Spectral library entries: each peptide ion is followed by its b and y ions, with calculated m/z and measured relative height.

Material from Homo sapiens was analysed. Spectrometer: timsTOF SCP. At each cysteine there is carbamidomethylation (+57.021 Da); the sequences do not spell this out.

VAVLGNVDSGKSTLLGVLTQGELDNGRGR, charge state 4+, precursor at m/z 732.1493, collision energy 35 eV
[270.181, 52] "b3"
[280.157, 61] "y5++"
[383.265, 16] "b4"
[388.242, 50] "y3"
[445.263, 42] "y4"
[487.244, 40] "y9++"
[520.790, 47] "b11++"
[551.273, 43] "y10++"
[559.306, 35] "y5"
[601.797, 43] "y11++"
[658.339, 45] "y12++"
[671.372, 49] "b14++"
[674.333, 39] "y6"
[707.873, 42] "y13++"
[727.914, 46] "b15++"
[736.384, 100] "y14++"
[768.425, 23] "b8"
[792.926, 52] "y15++"
[849.468, 40] "y16++"
[855.457, 23] "b9"
[862.501, 15] "b18++"
[943.508, 15] "y18++"
[1005.565, 40] "b21++"
[1101.540, 8] "y10"
[1137.096, 43] "y22++"

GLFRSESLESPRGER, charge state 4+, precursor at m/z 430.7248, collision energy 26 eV
[307.672, 66] "y5++"
[351.188, 52] "y6++"
[361.183, 60] "y3"
[415.709, 100] "y7++"
[472.251, 48] "y8++"
[515.767, 66] "y9++"
[580.289, 31] "y10++"
[623.805, 53] "y11++"
[690.357, 45] "b6"
[777.389, 42] "b7"
[1030.528, 38] "y9"

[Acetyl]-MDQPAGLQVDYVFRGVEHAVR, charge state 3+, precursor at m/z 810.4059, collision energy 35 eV
[289.085, 100] "b2"
[417.144, 95] "b3"
[462.262, 26] "y8++"
[482.283, 50] "y4"
[514.197, 34] "b4"
[535.796, 6] "y9++"
[585.234, 30] "b5"
[611.326, 47] "y5"
[642.255, 38] "b6"
[666.862, 89] "y11++"
[724.376, 73] "y12++"
[767.416, 45] "y7"
[773.910, 59] "y13++"
[837.939, 45] "y14++"
[894.481, 19] "y15++"
[922.992, 52] "y16++"
[923.517, 48] "y8"
[958.510, 30] "y17++"
[1007.037, 67] "y18++"

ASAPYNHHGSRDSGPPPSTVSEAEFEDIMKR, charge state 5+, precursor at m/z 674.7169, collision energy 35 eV
[303.214, 51] "y2"
[331.686, 77] "y5++"
[434.254, 100] "y3"
[469.742, 80] "y7++"
[534.263, 48] "y8++"
[547.338, 22] "y4"
[569.782, 56] "y9++"
[589.776, 79] "b11++"
[647.290, 97] "b12++"
[662.365, 61] "y5"
[677.819, 87] "y11++"
[719.316, 60] "b14++"
[767.843, 34] "b15++"
[777.877, 59] "y13++"
[791.408, 48] "y6"
[821.393, 50] "y14++"
[869.919, 60] "y15++"
[878.390, 17] "b8"
[935.412, 8] "b9"
[938.476, 42] "y7"
[1008.470, 35] "b20++"
[1067.519, 32] "y8"
[1138.556, 8] "y9"
[1354.631, 25] "y11"

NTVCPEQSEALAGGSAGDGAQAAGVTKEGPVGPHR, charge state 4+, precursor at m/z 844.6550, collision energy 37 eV
[216.098, 51] "b2"
[315.166, 15] "b3"
[360.201, 85] "y7++"
[409.231, 39] "y3"
[475.197, 35] "b4"
[539.294, 43] "y10++"
[572.250, 7] "b5"
[617.339, 31] "y12++"
[662.373, 15] "y6"
[688.376, 16] "y14++"
[701.292, 18] "b6"
[719.395, 20] "y7"
[816.434, 60] "y17++"
[829.351, 18] "b7"
[848.437, 31] "y8"
[873.948, 100] "y18++"
[902.458, 42] "y19++"
[916.383, 40] "b8"
[937.977, 79] "y20++"
[976.532, 19] "y9"
[981.493, 40] "y21++"
[1038.515, 28] "y23++"
[1077.580, 41] "y10"
[1116.463, 21] "b10"

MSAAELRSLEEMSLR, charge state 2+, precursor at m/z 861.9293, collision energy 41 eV
[288.203, 100] "y2"
[506.276, 66] "y4"
[635.318, 95] "y5"
[764.361, 70] "y6"
[964.477, 55] "y8"
[1217.583, 56] "b11"
[1348.624, 12] "b12"

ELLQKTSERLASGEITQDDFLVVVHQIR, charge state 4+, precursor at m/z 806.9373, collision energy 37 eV
[277.164, 70] "y4++"
[356.218, 44] "b3"
[416.262, 73] "y3"
[425.767, 72] "y7++"
[553.320, 51] "y4"
[599.843, 70] "b10++"
[612.372, 30] "b5"
[613.356, 36] "y10++"
[635.362, 51] "b11++"
[652.389, 32] "y5"
[678.878, 100] "b12++"
[751.457, 19] "y6"
[771.910, 67] "b14++"
[785.423, 97] "y13++"
[828.452, 51] "b15++"
[850.526, 63] "y7"
[963.610, 33] "y8"
[1058.032, 45] "b19++"
[1131.566, 48] "b20++"

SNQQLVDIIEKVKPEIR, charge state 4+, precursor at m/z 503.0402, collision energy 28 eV
[288.203, 28] "y2"
[321.700, 9] "y5++"
[330.141, 26] "b3"
[371.235, 23] "y6++"
[417.246, 33] "y3"
[435.282, 63] "y7++"
[458.199, 35] "b4"
[499.803, 42] "y8++"
[514.298, 100] "y4"
[556.345, 44] "y9++"
[571.283, 26] "b5"
[642.393, 68] "y5"
[670.401, 28] "y11++"
[719.935, 22] "y12++"
[741.462, 30] "y6"
[869.557, 23] "y7"
[998.599, 6] "y8"

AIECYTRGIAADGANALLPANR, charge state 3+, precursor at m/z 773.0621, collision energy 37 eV
[457.252, 30] "y4"
[474.202, 100] "b4"
[570.336, 88] "y5"
[661.314, 74] "b12++"
[683.420, 36] "y6"
[754.457, 51] "y7"
[790.437, 46] "y16++"
[817.883, 42] "b16++"
[840.961, 35] "y17++"
[868.500, 79] "y8"
[1002.508, 62] "y19++"

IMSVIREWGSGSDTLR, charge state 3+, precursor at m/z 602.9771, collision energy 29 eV
[245.132, 33] "b2"
[288.203, 5] "y2"
[332.164, 20] "b3"
[368.185, 26] "y7++"
[389.251, 33] "y3"
[431.232, 39] "b4"
[504.278, 32] "y4"
[554.257, 29] "y10++"
[591.310, 39] "y5"
[632.307, 25] "y11++"
[648.331, 53] "y6"
[688.849, 35] "y12++"
[700.417, 28] "b6"
[735.363, 19] "y7"
[738.384, 29] "y13++"
[781.900, 100] "y14++"
[792.385, 32] "y8"
[829.460, 23] "b7"
[847.420, 55] "y15++"
[1107.506, 24] "y10"

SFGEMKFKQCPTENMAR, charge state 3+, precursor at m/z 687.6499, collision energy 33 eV
[235.108, 69] "b2"
[292.129, 100] "b3"
[377.197, 37] "y3"
[409.695, 42] "y7++"
[421.172, 31] "b4"
[489.710, 27] "y8++"
[491.239, 36] "y4"
[542.268, 39] "b9++"
[553.740, 31] "y9++"
[617.787, 41] "y10++"
[620.282, 55] "y5"
[622.284, 34] "b10++"
[670.810, 6] "b11++"
[691.321, 25] "y11++"
[721.330, 59] "y6"
[721.334, 13] "b12++"
[755.369, 25] "y12++"
[785.855, 5] "b13++"
[818.383, 19] "y7"
[820.889, 40] "y13++"
[827.376, 63] "b7"
[885.410, 34] "y14++"
[913.921, 44] "y15++"
[987.455, 25] "y16++"
[1083.529, 5] "b9"
[1234.567, 12] "y10"

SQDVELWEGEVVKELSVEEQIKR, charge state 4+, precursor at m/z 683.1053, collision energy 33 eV
[331.125, 100] "b3"
[401.725, 62] "y6++"
[416.298, 54] "y3"
[430.193, 53] "b4"
[494.775, 72] "y8++"
[544.357, 34] "y4"
[551.317, 76] "y9++"
[559.236, 55] "b5"
[615.838, 59] "y10++"
[672.320, 55] "b6"
[673.399, 21] "y5"
[679.886, 62] "y11++"
[778.954, 58] "y13++"
[802.442, 50] "y6"
[814.894, 51] "b14++"
[858.399, 41] "b7"
[871.986, 18] "y15++"
[901.510, 30] "y7"
[936.507, 40] "y16++"
[987.442, 19] "b8"
[988.542, 16] "y8"
[1029.547, 18] "y17++"
[1086.089, 37] "y18++"
[1101.626, 33] "y9"
[1358.764, 25] "y11"